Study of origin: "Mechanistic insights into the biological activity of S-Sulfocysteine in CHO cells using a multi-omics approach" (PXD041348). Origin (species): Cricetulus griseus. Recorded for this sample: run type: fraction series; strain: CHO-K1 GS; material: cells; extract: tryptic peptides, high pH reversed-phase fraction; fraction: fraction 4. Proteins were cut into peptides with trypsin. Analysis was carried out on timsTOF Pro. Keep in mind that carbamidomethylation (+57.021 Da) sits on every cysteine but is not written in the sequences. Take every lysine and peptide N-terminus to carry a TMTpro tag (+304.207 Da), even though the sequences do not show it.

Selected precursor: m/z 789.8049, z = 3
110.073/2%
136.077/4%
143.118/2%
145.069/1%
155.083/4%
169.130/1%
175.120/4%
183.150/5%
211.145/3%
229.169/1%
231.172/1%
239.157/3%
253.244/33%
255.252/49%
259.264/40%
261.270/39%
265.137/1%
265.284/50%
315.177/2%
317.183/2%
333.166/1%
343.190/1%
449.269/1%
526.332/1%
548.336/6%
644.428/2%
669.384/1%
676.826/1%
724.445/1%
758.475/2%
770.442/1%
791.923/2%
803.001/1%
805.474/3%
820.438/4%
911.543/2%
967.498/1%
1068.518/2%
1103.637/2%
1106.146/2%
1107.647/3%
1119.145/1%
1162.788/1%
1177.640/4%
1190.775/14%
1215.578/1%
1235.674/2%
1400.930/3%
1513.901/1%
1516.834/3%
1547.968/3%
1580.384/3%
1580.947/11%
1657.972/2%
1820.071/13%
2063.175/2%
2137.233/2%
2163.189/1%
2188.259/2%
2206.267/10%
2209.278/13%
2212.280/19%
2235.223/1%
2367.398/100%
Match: SGVPLKPLFGPGYTGIR (0.90)
Formula: C99[13C]14H181N23[15N]4O27; Monoisotopic mass: 2366.3971 Da; Mass error: -1.8 ppm; Intensity explained: 33%; Cleavages seen: 9 of 16; Source protein: Ubiquitin carboxyl-terminal hydrolase (Usp5, A0A8C2QCW6); Protein positions: 313-329; Residues the ladder does not order: S1-G2, P4-L5, P11-I16
Peak identities:
110.073/2% [n/a]
136.077/4% [immonium Y]
143.118/2% [n/a]
145.069/1% [n/a]
155.083/4% [n/a]
169.130/1% [n/a]
175.120/4% [y1]
183.150/5% [n/a]
211.145/3% [n/a]
229.169/1% [n/a]
231.172/1% [n/a]
239.157/3% [n/a]
253.244/33% [n/a]
255.252/49% [n/a]
259.264/40% [n/a]
261.270/39% [n/a]
265.137/1% [n/a]
265.284/50% [n/a]
315.177/2% [n/a]
317.183/2% [n/a]
333.166/1% [n/a]
343.190/1% [n/a]
449.269/1% [b2]
526.332/1% [n/a]
548.336/6% [b3]
644.428/2% [b7 2+]
669.384/1% [n/a]
676.826/1% [n/a]
724.445/1% [n/a]
758.475/2% [b5]
770.442/1% [n/a]
791.923/2% [n/a]
803.001/1% [b10 2+]
805.474/3% [y12 2+]
820.438/4% [y8]
911.543/2% [n/a]
967.498/1% [y9]
1068.518/2% [n/a]
1103.637/2% [n/a]
1106.146/2% [n/a]
1107.647/3% [n/a]
1119.145/1% [n/a]
1162.788/1% [a6]
1177.640/4% [y11]
1190.775/14% [b6]
1215.578/1% [n/a]
1235.674/2% [n/a]
1400.930/3% [b8]
1513.901/1% [n/a]
1516.834/3% [n/a]
1547.968/3% [b9]
1580.384/3% [n/a]
1580.947/11% [n/a]
1657.972/2% [n/a]
1820.071/13% [y14]
2063.175/2% [b15-NH3]
2137.233/2% [n/a]
2163.189/1% [n/a]
2188.259/2% [n/a]
2206.267/10% [n/a]
2209.278/13% [n/a]
2212.280/19% [n/a]
2235.223/1% [n/a]
2367.398/100% [prec]